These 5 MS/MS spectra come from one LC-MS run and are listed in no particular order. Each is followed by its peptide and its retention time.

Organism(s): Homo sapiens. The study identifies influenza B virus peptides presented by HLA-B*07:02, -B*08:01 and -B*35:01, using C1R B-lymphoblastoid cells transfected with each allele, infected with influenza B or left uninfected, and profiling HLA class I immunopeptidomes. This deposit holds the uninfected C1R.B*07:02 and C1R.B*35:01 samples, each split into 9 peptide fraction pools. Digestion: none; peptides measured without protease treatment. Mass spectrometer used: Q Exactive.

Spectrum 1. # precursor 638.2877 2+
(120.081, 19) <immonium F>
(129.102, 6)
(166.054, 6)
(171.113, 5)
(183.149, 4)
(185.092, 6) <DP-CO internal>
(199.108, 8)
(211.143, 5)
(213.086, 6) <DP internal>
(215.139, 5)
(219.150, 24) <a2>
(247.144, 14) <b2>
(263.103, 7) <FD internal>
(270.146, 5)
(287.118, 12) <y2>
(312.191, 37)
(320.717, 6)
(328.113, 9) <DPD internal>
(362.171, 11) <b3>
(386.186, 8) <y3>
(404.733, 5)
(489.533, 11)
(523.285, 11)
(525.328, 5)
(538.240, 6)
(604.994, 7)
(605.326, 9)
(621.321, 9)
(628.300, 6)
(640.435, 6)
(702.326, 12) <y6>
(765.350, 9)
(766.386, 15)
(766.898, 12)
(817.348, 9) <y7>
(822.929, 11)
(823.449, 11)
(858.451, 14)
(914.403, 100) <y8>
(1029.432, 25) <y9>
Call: VFDPDSTQVHM
Posterior probability: 0.99
Retention time: 44.2 min

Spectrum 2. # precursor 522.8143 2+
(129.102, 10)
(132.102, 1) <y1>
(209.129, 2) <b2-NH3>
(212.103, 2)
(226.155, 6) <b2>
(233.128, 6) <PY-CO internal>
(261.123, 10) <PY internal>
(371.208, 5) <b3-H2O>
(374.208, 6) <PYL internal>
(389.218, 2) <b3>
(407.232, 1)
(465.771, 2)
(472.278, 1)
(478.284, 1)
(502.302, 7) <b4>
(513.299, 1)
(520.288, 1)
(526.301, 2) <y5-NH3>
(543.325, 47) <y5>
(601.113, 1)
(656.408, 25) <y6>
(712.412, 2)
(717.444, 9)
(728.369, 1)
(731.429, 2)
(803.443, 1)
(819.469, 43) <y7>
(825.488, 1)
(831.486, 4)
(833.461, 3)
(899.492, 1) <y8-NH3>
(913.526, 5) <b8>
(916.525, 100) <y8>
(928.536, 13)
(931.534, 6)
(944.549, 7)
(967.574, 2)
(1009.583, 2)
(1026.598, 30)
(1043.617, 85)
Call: KPYLPSRAL
Posterior probability: 0.99
Retention time: 29.7 min

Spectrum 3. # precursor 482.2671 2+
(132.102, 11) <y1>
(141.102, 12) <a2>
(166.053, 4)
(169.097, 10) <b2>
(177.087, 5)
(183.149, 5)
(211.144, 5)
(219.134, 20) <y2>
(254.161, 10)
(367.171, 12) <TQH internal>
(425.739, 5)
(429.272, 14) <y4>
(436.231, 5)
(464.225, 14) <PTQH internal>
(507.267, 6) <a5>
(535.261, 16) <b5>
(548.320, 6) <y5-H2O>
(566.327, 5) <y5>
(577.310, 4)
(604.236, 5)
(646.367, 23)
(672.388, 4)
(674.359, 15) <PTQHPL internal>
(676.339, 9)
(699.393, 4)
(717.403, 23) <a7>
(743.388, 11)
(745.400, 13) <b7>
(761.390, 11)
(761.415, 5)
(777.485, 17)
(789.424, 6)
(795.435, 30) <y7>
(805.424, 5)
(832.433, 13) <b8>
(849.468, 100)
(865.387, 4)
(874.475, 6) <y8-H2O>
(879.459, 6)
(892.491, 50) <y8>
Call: APTQHPLSL
Posterior probability: 0.99
Retention time: 33.1 min

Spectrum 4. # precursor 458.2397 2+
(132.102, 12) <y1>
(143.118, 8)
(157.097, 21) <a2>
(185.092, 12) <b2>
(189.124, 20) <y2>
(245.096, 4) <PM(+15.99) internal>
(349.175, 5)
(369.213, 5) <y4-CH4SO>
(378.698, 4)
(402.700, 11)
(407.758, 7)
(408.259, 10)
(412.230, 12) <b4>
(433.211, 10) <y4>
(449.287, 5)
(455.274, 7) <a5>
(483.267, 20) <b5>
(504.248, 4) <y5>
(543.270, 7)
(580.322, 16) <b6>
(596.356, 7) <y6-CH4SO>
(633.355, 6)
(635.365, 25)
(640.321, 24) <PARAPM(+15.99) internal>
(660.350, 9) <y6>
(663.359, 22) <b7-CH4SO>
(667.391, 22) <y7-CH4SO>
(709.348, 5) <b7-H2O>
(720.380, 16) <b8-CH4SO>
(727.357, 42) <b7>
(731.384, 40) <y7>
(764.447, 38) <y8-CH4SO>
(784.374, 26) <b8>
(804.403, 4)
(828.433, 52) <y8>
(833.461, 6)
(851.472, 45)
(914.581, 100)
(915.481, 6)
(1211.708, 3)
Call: SPARAPM(+15.99)GL
Posterior probability: 0.99
Retention time: 26.6 min

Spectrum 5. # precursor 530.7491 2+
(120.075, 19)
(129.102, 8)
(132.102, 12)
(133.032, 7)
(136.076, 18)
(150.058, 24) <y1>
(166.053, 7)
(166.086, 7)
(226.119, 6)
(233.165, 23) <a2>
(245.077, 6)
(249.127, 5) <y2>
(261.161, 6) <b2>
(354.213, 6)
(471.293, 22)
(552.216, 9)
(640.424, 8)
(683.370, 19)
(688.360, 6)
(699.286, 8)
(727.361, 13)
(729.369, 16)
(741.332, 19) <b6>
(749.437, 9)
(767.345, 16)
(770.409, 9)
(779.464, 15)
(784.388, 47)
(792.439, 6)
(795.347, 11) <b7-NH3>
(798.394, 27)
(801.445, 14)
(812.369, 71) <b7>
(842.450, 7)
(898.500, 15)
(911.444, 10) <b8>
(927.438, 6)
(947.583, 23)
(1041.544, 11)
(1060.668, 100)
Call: LFDHNNAVM
Posterior probability: 0.99
Retention time: 40.1 min